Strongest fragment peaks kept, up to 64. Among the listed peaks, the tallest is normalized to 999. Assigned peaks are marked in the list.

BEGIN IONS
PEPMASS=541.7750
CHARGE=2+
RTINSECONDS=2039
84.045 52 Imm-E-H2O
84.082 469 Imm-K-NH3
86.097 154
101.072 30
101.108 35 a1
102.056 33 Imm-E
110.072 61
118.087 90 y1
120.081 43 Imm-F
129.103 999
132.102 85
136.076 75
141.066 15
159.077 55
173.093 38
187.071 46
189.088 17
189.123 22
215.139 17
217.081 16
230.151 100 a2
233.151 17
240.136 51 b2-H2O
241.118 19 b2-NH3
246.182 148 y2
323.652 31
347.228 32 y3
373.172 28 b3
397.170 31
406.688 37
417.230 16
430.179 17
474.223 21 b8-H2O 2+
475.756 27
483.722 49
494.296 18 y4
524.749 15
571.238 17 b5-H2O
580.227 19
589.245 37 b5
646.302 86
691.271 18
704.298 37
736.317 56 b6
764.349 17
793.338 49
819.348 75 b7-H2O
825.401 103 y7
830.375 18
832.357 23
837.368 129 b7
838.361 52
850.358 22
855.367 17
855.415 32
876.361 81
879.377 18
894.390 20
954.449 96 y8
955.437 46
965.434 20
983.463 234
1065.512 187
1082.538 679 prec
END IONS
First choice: KEDSEFTKV (confidence 0.99)
Mods: none | Explained intensity: 45% | Protein match: Remodeling and spacing factor 1 (RSF1, Q96T23) | Residues: 670-678 | Observed mass: 1081.535 Da | Stretches of unproven order: S4-E5

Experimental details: This one is from Homo sapiens. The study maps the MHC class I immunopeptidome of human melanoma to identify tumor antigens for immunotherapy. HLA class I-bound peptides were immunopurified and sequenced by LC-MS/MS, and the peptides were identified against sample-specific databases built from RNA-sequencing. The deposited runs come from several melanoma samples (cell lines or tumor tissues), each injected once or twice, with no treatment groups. Conditions of this sample: extract: MHC class I immunoprecipitated peptides. The peptides were not produced by a protease digestion step. Which instrument? orbitrap.